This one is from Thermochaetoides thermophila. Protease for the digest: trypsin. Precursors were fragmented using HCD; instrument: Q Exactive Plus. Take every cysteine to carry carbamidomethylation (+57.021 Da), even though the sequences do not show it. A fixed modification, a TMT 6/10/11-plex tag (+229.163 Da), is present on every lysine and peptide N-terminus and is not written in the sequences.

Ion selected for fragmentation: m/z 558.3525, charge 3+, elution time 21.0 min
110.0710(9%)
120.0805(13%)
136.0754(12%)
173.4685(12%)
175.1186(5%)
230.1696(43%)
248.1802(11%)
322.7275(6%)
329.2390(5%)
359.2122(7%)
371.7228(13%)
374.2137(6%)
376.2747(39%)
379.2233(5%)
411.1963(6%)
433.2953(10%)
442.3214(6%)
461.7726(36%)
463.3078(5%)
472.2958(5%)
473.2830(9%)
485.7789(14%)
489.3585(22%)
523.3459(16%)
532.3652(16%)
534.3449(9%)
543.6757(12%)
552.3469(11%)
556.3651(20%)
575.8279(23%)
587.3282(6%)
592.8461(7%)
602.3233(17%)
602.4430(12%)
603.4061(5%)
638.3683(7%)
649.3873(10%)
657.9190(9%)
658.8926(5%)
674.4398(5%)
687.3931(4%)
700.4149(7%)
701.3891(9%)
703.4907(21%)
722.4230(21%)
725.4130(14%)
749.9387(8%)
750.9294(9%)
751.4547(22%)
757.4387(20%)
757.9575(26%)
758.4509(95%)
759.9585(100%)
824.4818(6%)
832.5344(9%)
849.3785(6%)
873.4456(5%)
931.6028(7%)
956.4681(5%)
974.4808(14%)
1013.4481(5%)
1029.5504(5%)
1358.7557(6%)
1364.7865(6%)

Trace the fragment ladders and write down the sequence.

The precursor is at m/z 558.3525, its charge is 3+, and its neutral mass is 1672.036 Da.

y ions in order from the C-terminus, measured from water plus a proton (19.018):
y1 376.2747: +357.2569 = K(+229.16)
y2 489.3585: +113.0838 = L/I
y3 602.4430: +113.0845 = L/I
y4 703.4907: +101.0477 = T
y5 832.5344: +129.0437 = E
y6 931.6028: +99.0684 = V
Difference between MH+ and the last y ion: 741.44 = a gap of unknown composition

b ladder, starting at 1.007 for a proton, read from the N-terminus:
b1 359.2122: +358.2049 = E with the terminal +229.16
b2 472.2958: +113.0836 = L/I

b 472.2958 plus y 931.6028 differs from the neutral mass plus two protons by 270.15 = a mass that would fit N + R

So far the sequence reads EL<270.15>VETLLK, with masses in place of the unread parts. L = Leu or Ile.

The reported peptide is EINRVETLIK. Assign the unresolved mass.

NR accounts for the 270.15 gap (calc. 270.144).
Total: 1672.029 Da calculated, 1672.036 Da from the precursor.

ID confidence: 0.90
Fragment annotation: 230.1696 (intact tag) | 359.2122 (b1) | 371.7228 (b4^2) | 376.2747 (y1) | 472.2958 (b2) | 485.7789 (b6^2) | 489.3585 (y2) | 552.3469 (p-18^3) | 592.8461 (b8^2) | 602.4430 (y3) | 649.3873 (b9^2) | 657.9190 (y9^2) | 703.4907 (y4) | 725.4130 (b4-17) | 824.4818 (b5-17) | 832.5344 (y5) | 931.6028 (y6)